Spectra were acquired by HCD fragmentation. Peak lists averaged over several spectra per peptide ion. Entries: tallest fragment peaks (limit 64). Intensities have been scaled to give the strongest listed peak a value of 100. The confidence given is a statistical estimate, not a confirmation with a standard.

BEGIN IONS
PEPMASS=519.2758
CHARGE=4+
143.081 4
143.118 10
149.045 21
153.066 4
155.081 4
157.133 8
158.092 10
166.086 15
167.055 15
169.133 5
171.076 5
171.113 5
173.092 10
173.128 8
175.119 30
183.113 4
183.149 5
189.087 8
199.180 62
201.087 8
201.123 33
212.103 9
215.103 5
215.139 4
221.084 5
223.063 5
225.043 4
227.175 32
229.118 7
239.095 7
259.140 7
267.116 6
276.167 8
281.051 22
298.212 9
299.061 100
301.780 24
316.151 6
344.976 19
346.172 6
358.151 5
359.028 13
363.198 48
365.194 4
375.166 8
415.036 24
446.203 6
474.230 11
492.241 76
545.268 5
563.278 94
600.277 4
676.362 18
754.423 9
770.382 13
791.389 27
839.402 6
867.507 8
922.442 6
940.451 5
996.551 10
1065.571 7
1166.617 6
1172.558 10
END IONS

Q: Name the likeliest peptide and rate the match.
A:
1. LLAVGHYLESTVDIAESTR: 0.99

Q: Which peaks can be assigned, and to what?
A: 563.278 = y5+ | 492.241 = y4+ | 199.180 = a2+ | 363.198 = y3+ | 201.123 = int(TV) | 227.175 = b2+ | 175.119 = y1+ | 791.389 = y7+ | 676.362 = y6+ | 474.230 = y4-H2O+ | 173.092 = int(AE-CO) | 996.551 = b9+ | 158.092 = y1-NH3+ | 143.118 = int(AV-CO) | 298.212 = b3+ | 754.423 = b7+ | 173.128 = int(TV-CO) | 867.507 = b8+ | 201.087 = int(AE) | 189.087 = int(ST) | 276.167 = y2+ | 259.140 = y2-NH3+ | 229.118 = int(DI) | 1065.571 = b10-H2O+ | 1166.617 = b11-H2O+ | 316.151 = int(TVD) | 839.402 = y15++ | 346.172 = y3-NH3+ | 215.103 = int(VD) | 171.113 = int(AV) | 171.076 = int(ST-H2O) | 358.151 = int(GHY) | 545.268 = y5-H2O+ | 183.113 = int(TV-H2O) | 365.194 = int(AVGH)

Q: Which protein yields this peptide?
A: Bifunctional aspartokinase/homoserine dehydrogenase 1 (thrA, P00561), residues 154 to 172.

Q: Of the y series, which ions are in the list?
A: y1, y2, y3, y4, y5, y6, y7 and y15.

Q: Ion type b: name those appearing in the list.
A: b2, b3, b7, b8 and b9.